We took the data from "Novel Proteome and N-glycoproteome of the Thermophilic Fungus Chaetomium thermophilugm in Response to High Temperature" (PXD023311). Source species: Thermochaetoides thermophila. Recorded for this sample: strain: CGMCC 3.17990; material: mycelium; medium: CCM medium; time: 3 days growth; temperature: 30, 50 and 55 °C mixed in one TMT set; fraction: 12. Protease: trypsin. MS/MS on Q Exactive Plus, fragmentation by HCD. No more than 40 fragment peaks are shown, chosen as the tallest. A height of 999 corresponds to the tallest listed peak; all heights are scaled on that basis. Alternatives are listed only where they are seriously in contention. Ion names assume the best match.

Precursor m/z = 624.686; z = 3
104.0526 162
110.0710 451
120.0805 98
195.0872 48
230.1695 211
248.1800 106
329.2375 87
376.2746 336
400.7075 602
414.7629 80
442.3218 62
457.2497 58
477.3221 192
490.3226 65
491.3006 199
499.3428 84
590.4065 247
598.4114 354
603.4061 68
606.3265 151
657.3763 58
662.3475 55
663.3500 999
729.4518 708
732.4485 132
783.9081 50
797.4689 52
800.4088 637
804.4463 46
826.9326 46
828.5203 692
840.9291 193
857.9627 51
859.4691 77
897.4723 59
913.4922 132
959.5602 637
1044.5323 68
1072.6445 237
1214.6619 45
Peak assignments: y1 (376.2746); y2 (491.3006); y3 (606.3265); y4 (663.3500); y5 (800.4088); y5^2+ (400.7075); y6 (913.4922); y6^2+ (457.2497); y7 (1044.5323); b1 (329.2375); b2 (442.3218); b3 (499.3428); b4 (598.4114); b5 (729.4518); b6 (828.5203); b7 (959.5602); b8 (1072.6445); internal HG (195.0872); immonium M (104.0526); immonium H (110.0710); cleaved tag (230.1695)
Matches:
1. [TMT6plex]-VIGVMVMIHGDDK[TMT6plex] 0.99
Chemical formula: C77[13C]8H144N18[15N]2O22S2
Share of listed intensity explained: 80%
Protein: proline--tRNA ligase (CTHT_0036140, G0S7A3)
Position in protein: 304-316
Taxon: Chaetomium thermophilum
Measured neutral mass: 1871.036 Da